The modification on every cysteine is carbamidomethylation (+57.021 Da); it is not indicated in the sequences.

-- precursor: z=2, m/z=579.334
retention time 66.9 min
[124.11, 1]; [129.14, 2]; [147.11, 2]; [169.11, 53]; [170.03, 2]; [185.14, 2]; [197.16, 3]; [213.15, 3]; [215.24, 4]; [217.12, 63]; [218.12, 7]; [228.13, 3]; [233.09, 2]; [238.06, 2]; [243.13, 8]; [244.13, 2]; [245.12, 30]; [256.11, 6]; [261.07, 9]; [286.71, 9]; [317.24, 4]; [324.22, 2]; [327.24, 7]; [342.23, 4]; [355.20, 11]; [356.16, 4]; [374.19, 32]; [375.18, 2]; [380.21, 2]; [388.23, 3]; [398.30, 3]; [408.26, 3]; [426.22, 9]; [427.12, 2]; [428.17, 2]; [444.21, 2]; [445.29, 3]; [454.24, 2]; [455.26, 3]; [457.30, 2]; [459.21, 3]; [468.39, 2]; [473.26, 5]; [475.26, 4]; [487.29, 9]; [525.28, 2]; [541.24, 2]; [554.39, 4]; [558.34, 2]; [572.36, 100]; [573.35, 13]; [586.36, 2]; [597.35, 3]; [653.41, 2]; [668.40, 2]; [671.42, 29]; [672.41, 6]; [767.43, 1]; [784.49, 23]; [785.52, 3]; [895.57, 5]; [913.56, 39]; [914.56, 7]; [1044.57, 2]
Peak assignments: 572.36: y6; 217.12: a2; 913.56: y9; 374.19: b3; 245.12: b2; 671.42: y7; 784.49: y8; 573.35: y6 isotope; 286.71: y6 2+; 487.29: b4; 914.56: y9 isotope; 218.12: y2; 672.41: y7 isotope; 895.57: y9-H2O; 317.24: y3; 475.26: y5; 554.39: y6-H2O; 388.23: y4; 785.52: y8 isotope; 228.13: b2-NH3; 459.21: a4; 375.18: b3 isotope; 129.14: y1-H2O; 147.11: y1; 457.30: y5-H2O; 586.36: b5; 653.41: y7-H2O
Rank 1: LMELVPSAVAK (99%)
Modified residues: none
Chemical formula: C52H92N12O15S
Calculated mass: 1156.6526 Da

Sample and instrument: Species listed for the study: Rhizobium sp. Leaf68 and Sphingomonas sp. Leaf257. Digest: trypsin. Instrument and fragmentation method: Orbitrap Fusion, HCD. Fragment masses are of low resolution, good to about 0.5 m/z.